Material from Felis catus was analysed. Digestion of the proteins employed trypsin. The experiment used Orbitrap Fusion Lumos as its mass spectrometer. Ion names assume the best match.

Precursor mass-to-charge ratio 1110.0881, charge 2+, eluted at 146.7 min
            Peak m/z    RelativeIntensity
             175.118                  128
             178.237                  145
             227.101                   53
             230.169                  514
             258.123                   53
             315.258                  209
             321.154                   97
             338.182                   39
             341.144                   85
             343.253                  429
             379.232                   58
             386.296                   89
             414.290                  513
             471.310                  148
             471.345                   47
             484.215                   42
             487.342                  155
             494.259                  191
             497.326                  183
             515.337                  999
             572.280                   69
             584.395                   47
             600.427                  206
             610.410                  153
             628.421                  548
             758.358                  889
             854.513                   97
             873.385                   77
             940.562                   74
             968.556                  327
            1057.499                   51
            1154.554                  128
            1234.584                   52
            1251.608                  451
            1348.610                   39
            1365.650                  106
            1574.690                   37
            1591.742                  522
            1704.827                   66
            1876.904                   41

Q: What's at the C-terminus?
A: That is arginine (R).

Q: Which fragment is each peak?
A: 175.12 y1, 338.18 y2, 572.28 y4, 758.36 y5, 873.39 y6, 1057.50 y8, 1154.55 y9, 1251.61 y10, 1365.65 y11, 1591.74 y13, 1704.83 y14, 1876.90 y16, 343.25 b1, 414.29 b2, 515.34 b3, 628.42 b4, 854.51 b6, 968.56 b7, 321.15 y2-NH3, 484.22 y3-NH3, 1234.58 y10-NH3, 497.33 b3-H2O, 610.41 b4-H2O, 315.26 a1, 386.30 a2, 487.34 a3, 600.43 a4, 940.56 a7, 227.10 PE internal, 258.12 WA internal, 341.14 PEN internal, 379.23 PPAI internal, 494.26 PPAID internal, 230.17 whole tag

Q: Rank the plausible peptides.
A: [TMT6plex]-LATLPENPPAIDWAYYR - 99%

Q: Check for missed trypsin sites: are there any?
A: There are none.

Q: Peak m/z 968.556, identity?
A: That peak, m/z 968.556, is b7: the first 7 residues (LATLPEN), charge 1+.

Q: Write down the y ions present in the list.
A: y1, y2, y4, y5, y6, y8, y9, y10, y11, y13, y14 and y16.

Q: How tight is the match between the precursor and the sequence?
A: Calculation gives m/z 1110.0885, hence an error of -0.4 ppm.